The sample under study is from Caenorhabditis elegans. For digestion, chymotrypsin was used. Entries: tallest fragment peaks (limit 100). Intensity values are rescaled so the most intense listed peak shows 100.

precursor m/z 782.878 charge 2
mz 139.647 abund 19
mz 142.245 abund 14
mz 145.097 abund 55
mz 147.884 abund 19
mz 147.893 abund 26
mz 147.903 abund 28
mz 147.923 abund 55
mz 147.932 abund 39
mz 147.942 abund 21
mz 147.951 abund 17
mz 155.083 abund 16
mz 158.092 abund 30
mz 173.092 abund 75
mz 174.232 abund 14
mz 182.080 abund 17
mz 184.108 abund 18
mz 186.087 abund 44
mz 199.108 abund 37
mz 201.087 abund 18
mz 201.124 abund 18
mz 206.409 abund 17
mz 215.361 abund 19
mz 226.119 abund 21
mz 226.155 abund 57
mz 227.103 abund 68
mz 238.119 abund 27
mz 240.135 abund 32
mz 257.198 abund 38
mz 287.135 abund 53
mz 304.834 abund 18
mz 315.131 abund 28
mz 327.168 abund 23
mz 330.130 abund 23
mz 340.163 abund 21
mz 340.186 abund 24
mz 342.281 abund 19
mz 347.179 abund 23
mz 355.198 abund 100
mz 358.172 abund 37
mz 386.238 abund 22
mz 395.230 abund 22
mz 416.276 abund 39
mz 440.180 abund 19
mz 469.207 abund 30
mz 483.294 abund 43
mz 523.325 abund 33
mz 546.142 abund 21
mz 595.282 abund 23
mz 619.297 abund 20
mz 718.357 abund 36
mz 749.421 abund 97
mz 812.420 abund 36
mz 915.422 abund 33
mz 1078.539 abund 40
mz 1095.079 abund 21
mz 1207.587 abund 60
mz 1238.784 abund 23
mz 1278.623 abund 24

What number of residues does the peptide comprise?
The peptide is 14 residues long.

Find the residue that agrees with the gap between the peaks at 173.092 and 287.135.
Gap of 114.043 observed, consistent with residue mass 114.043 for asparagine (N).

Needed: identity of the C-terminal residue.
Phenylalanine, written F.

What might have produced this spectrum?
TANAEAEEPEKKTF 99%

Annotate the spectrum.
ion	m/z
a2	145.097
b2-H2O	155.083
b2	173.092
b3	287.135
int. NAE	315.131
int. EAE	330.130
b4-H2O	340.163
int. PEK	355.198
b4	358.172
int. EKK	386.238
y3	395.230
b5-H2O	469.207
int. PEKK	483.294
y4	523.325
y6	749.421
y9	1078.539
y10	1207.587
y11	1278.623

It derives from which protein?
Pseudouridylate synthase 1 homolog (pus-1, Q9XXN0), residues 356 to 369.

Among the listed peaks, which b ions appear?
b2, b3 and b4.